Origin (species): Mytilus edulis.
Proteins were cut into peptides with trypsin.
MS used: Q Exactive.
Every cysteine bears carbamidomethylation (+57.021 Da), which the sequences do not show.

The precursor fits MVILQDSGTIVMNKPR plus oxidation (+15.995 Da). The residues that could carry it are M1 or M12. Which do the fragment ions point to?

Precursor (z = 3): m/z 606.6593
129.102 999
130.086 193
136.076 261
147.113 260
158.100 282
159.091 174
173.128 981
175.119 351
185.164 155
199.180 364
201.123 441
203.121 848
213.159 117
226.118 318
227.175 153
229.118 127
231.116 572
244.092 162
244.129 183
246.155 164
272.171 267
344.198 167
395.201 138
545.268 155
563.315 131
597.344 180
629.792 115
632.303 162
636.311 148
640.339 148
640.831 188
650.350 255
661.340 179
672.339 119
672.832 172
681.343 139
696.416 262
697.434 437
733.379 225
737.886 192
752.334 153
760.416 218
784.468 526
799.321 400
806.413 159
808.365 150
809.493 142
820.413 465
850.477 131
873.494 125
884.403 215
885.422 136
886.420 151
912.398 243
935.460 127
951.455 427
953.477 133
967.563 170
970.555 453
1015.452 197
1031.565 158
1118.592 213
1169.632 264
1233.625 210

b2 at 231.116, y6 at 760.416 and y10 at 1118.592 will fit M12 but will not fit M1. Site = M12; peptide = MVILQDSGTIVM[Oxidation]NKPR.

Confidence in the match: near certain, 99%
Fragment matches: 175.119 y1, 203.121 a2, 231.116 b2, 272.171 y2, 344.198 b3, 597.344 y5-CH4SO, 661.340 y5, 672.339 y12-H2O++, 672.832 y12-NH3++, 681.343 y12++, 696.416 y6-CH4SO, 737.886 y13++, 760.416 y6, 809.493 y7-CH4SO, 873.494 y7, 967.563 y9-CH4SO, 1031.565 y9, 1118.592 y10, 1169.632 y11-CH4SO, 1233.625 y11